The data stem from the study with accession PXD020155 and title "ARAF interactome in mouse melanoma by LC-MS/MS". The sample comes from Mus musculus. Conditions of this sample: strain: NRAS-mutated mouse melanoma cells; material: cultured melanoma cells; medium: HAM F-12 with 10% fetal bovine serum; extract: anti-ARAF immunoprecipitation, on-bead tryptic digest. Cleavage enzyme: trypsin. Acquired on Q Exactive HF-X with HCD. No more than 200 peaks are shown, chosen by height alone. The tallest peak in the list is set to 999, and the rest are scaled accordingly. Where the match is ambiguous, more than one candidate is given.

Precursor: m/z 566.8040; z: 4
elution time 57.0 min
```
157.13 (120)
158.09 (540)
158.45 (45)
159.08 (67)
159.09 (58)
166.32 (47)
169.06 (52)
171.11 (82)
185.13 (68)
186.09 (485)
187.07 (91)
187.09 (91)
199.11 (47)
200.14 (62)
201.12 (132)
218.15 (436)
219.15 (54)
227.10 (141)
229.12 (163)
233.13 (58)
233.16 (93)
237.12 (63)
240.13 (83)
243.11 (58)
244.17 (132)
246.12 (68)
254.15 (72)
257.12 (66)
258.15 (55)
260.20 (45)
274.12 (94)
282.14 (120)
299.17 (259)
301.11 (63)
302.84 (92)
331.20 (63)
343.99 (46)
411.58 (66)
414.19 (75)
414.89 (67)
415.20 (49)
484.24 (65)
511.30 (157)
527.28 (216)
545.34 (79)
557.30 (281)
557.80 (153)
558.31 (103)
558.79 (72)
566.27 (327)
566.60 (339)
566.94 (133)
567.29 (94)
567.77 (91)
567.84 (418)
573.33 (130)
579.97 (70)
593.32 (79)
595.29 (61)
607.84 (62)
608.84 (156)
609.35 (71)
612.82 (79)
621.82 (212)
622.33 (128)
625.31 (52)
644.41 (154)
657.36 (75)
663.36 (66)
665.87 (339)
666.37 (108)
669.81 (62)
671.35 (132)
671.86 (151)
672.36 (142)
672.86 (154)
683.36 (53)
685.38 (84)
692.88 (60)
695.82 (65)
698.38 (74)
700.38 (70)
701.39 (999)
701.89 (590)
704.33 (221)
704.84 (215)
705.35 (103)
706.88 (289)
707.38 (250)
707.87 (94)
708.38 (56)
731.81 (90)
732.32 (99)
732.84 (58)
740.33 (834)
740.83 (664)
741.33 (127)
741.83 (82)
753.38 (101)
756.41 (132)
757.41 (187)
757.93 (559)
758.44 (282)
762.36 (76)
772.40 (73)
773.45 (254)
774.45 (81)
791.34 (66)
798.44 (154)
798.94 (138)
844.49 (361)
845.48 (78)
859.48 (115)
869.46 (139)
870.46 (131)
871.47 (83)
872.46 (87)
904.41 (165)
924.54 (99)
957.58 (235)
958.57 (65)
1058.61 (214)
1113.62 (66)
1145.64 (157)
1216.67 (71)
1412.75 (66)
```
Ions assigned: 244.17 (y2) | 331.20 (y3) | 773.45 (y6) | 1113.62 (y10) | 557.30 (y10++) | 621.82 (y11++) | 414.89 (y11+++) | 671.35 (y12++) | 1412.75 (y13) | 706.88 (y13++) | 756.41 (y14++) | 869.46 (y16++) | 579.97 (y16+++) | 229.12 (b2) | 414.19 (b4) | 527.28 (b5) | 753.38 (b7) | 612.82 (y11-H2O++) | 698.38 (y13-NH3++) | 282.14 (b3-H2O) | 201.12 (a2) | 301.11 (int(DAN)) | 159.09 (immonium W) | 557.80 (y10++ iso1) | 558.31 (y10++ iso2) | 622.33 (y11++ iso1) | 671.86 (y12++ iso1) | 672.36 (y12++ iso2) | 672.86 (y12++ iso3) | 707.38 (y13++ iso1)
Peptide: LDANIPEVAVEGPEGKWKSPK
Confidence in the match: high
Modifications: none; Molecular formula: C102H162N26O32; Calculated monoisotopic mass: 2263.1848 Da; Mass error: +0.9 ppm; Intensity explained: 21%; Backbone bonds with an ion: 11 of 20; Protein match: AHNAK nucleoprotein (Ahnak, E9Q616); Protein positions: 2337-2357; Species: Mus musculus; Observed mass: 2263.187 Da; Order taken from the database: L1-D2, A3-N4, P6-E7, G12-G15, K16-K18, P20-K21
Likely co-fragmented peptide: NAIANASTLAEVERLK [z=3] - 186.09 (b2) | 260.20 (y2) | 299.17 (b3) | 545.34 (y4) | 644.41 (y5) | 844.49 (y7)